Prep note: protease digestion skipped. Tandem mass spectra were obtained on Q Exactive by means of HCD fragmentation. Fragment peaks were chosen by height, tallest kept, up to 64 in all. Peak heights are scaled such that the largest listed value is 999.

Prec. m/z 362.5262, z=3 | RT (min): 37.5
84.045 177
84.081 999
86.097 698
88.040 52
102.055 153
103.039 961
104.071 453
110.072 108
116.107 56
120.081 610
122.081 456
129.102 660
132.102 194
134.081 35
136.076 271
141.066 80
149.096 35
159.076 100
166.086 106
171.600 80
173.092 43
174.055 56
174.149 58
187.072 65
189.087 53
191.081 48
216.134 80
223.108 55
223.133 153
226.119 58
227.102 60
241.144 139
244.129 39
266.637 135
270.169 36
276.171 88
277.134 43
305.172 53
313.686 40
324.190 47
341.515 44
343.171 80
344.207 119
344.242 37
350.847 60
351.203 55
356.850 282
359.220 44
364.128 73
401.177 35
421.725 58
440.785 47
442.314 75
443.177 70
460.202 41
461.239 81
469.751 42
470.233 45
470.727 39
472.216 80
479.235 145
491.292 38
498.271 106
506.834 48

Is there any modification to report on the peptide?
Modifications to report: none.

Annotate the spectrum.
[(166.086, "y1"), (223.108, "y2"), (351.203, "y3"), (498.271, "y4"), (313.686, "y5++"), (421.725, "y7++"), (479.235, "y8++"), (244.129, "b2"), (173.092, "b3++"), (460.202, "b4"), (305.172, "y5-NH3++"), (470.233, "y8-H2O++"), (470.727, "y8-NH3++"), (226.119, "b2-H2O"), (227.102, "b2-NH3"), (443.177, "b4-NH3"), (216.134, "a2"), (356.850, "precursor-NH3+++"), (84.081, "imm K-NH3"), (88.040, "imm D"), (120.081, "imm F")]

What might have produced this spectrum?
KDTDKFKGF [99%]

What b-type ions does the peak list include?
b2, b3 and b4.

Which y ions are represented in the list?
y1, y2, y3, y4, y5, y7 and y8.